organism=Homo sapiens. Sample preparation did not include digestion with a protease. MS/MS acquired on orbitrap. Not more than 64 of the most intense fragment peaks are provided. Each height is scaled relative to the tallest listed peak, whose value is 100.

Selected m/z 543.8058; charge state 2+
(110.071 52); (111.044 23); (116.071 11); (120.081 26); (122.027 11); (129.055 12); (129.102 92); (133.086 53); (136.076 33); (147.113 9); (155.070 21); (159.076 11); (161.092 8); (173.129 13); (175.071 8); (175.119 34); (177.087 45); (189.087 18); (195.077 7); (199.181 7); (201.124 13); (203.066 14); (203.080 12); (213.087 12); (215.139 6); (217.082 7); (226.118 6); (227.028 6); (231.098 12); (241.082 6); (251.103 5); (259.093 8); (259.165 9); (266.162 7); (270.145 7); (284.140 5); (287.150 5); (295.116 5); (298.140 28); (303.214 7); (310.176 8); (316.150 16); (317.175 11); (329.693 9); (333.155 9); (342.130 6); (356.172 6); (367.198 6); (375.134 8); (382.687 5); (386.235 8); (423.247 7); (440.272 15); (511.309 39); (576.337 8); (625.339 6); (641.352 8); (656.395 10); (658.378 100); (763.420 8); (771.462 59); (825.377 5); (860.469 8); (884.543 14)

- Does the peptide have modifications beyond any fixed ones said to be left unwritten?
  Modifications to report: none.

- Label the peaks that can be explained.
  175.12 is y1 +R | 303.21 is y2 +K | 440.27 is y3 +H | 511.31 is y4 +A | 658.38 is y5 +F | 329.69 is y5++ | 771.46 is y6 +L | 386.24 is y6++ | 884.54 is y7 +L | 203.07 is b2 +DS | 316.15 is b3 +L | 423.25 is y3-NH3 | 641.35 is y5-NH3 | 298.14 is b3-H2O | 175.07 is a2 | 173.13 is SL-CO internal | 201.12 is SL internal | 266.16 is HK internal | 356.17 is FAH internal | 110.07 is imm H | 120.08 is imm F

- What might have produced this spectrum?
  DSLLFAHKR [almost certain]

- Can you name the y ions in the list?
  y1, y2, y3, y4, y5, y6 and y7.

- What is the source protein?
  DNA-dependent protein kinase catalytic subunit (PRKDC, P78527), residues 2676 to 2684.

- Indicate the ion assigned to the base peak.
  The ion observed at m/z 658.378 is y5. It represents the last 5 residues (FAHKR), charge 1+.

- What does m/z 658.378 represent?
  The peak at m/z 658.378 is the ion y5, which here means the last 5 residues (FAHKR), charge 1+.